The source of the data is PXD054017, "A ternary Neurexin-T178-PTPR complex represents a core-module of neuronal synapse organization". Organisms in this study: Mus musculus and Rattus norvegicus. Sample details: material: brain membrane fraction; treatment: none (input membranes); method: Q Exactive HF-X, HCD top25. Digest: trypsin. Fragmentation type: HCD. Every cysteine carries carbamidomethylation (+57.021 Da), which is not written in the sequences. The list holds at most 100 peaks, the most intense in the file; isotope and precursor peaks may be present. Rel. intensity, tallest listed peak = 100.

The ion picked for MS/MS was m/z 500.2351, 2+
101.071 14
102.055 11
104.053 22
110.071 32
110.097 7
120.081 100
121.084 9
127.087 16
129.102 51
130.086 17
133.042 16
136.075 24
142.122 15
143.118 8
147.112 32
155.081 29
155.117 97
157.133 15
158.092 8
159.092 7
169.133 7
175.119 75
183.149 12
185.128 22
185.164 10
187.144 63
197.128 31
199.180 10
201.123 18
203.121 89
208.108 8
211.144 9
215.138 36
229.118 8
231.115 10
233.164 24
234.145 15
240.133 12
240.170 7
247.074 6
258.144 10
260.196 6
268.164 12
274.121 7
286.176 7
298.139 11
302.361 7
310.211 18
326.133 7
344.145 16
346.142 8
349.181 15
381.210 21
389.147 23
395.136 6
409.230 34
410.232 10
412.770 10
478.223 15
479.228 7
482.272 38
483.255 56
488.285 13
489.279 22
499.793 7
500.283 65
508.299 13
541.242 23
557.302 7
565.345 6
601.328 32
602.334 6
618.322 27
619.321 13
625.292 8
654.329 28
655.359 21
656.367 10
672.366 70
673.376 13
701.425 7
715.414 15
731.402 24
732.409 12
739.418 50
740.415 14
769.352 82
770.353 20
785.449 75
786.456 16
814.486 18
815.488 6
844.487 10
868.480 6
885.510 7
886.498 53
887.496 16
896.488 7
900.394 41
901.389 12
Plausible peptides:
* VMDLCFSK | 0.99
Modifications: only the fixed ones | Calculated mass: 998.4565 Da | Share of listed intensity explained: 28% | Bonds covered: 7 of 7 | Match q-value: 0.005 | Order taken from the database: none
Peak labels: y(1)+ (147.11), y(2)+ (234.15), y(3)+ (381.21), y(4)+ (541.24), y(5)+ (654.33), y(6)+ (769.35), y(7)+ (900.39), b(2)+ (231.12), b(3)+ (346.14), y(1)-H2O+ (129.10), y(1)-NH3+ (130.09), a(2)+ (203.12), int DLC (389.15), int CFS (395.14), M immonium (104.05), F immonium (120.08), C(cam) immonium (133.04), F immonium 13C (121.08), y(6)+ 13C (770.35), y(7)+ 13C (901.39)